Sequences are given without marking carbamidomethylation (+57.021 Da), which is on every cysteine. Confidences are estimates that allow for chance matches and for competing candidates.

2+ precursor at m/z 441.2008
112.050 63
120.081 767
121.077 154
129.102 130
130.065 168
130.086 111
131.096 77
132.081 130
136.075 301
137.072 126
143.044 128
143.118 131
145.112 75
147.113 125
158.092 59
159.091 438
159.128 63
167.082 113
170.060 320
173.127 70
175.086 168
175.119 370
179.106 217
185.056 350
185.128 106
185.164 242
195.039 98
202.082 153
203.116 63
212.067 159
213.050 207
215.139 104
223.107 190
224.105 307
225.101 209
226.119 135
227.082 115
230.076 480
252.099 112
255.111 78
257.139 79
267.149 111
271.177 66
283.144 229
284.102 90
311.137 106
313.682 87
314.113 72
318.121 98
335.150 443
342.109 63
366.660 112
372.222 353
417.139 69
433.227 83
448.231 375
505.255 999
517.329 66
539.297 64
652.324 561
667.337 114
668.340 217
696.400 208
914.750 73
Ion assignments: 175.119: y1 | 335.150: y2 | 448.231: y3 | 505.255: y4 | 652.324: y5 | 230.076: b2 | 158.092: y1-NH3 | 318.121: y2-NH3 | 212.067: b2-H2O | 213.050: b2-NH3 | 417.139: b4-NH3 | 202.082: a2 | 120.081: imm(F)
Putative peptide: DNFGICR
Certainty: confident
Elemental formula: C36H56N12O12S
Explained intensity: 39%
Measured neutral mass: 880.387 Da

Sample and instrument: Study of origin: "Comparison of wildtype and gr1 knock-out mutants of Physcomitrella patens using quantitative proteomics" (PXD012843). The sample originates from Physcomitrium patens. Sample conditions: material: protonema; treatment: high light; time: 1 h; mixed genotypes: wild type background (plastid roGFP2 sensor line) and gr1 knockout. Enzyme used for proteolysis: trypsin. The instrument was Q Exactive, and the fragmentation method was HCD.